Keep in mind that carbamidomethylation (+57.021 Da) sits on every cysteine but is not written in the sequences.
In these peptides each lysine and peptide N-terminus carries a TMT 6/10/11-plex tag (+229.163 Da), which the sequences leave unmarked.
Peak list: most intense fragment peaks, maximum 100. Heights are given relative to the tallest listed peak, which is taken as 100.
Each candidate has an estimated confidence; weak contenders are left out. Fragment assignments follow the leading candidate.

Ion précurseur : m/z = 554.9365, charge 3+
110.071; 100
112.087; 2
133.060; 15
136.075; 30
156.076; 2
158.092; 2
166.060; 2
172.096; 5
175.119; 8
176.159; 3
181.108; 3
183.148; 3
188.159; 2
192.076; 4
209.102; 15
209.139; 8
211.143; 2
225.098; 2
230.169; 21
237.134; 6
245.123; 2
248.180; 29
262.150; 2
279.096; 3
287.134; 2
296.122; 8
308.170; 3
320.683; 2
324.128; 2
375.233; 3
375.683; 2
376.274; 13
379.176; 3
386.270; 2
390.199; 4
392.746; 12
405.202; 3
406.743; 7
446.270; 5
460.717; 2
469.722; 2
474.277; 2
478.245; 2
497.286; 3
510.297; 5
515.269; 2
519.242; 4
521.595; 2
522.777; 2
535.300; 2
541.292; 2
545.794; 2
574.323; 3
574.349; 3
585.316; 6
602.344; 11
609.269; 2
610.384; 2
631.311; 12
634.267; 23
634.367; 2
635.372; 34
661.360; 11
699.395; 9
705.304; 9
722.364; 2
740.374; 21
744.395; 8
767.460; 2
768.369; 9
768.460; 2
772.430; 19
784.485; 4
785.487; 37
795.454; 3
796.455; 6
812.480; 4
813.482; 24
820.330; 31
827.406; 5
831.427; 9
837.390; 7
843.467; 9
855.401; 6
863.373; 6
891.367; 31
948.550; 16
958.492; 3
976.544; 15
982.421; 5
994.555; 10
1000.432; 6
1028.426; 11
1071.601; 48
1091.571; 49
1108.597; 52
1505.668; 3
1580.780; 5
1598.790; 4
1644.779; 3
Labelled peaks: imm H at 110.071, intact tag at 230.169, int AHV at 308.170, int N(+0.98)AH at 324.128, y1 at 376.274, b1 at 390.199, y7++ at 515.269, b2 at 519.242, b3 at 634.267, y3 at 635.372, b4 at 705.304, y4 at 772.430, b5 at 820.330, y5 at 843.467, a6 at 863.373, b6 at 891.367, y6 at 958.492, a7 at 1000.432, b7 at 1028.426
Suggested sequence: CEDAN(+0.98)AHVCK [confident]
Modifications: deamidation on N5 | Precursor error: -1.8 ppm | Protein match: ShKT domain-containing protein (NEMVEDRAFT_v1g240969, A7RVH8) | Protein's organism: Nematostella vectensis | Residues the ladder does not order: V8-C9

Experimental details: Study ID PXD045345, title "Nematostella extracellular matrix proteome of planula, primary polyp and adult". Derived from Nematostella vectensis. Recorded for this sample: material: decellularized mesoglea (extracellular matrix). Proteolysis: trypsin. Instrument for these spectra: Q Exactive.